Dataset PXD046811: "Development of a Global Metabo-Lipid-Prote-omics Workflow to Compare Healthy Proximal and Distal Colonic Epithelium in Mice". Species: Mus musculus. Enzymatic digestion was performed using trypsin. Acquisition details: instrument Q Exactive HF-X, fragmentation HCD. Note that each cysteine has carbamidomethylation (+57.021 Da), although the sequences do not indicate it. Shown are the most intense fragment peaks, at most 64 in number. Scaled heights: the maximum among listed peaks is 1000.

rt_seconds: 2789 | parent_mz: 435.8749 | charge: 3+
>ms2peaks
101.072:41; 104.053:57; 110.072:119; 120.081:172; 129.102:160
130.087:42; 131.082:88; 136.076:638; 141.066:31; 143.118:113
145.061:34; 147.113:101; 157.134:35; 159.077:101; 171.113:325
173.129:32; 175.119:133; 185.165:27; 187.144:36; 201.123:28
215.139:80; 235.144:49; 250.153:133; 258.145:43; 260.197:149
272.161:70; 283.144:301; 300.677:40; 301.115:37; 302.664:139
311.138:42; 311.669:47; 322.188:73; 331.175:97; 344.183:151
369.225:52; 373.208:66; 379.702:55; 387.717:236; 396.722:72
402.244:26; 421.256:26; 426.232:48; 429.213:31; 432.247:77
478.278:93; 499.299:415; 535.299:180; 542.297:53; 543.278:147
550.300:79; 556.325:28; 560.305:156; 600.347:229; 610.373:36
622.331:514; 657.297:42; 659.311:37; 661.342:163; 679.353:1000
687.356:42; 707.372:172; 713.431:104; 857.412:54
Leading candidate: ADYVSLEEHSR [50%]
What each peak is: 110.072: immonium H; 136.076: immonium Y; 159.077: a2+; 175.119: y1+; 429.213: y7++; 657.297: y5+; 857.412: y7+
Apparently also in the isolation window: SAITPGGLR (2+, m/z 436.25): 272.161: b3+; 373.208: b4+; 402.244: y4+; 499.299: y5+; 600.347: y6+; 713.431: y7+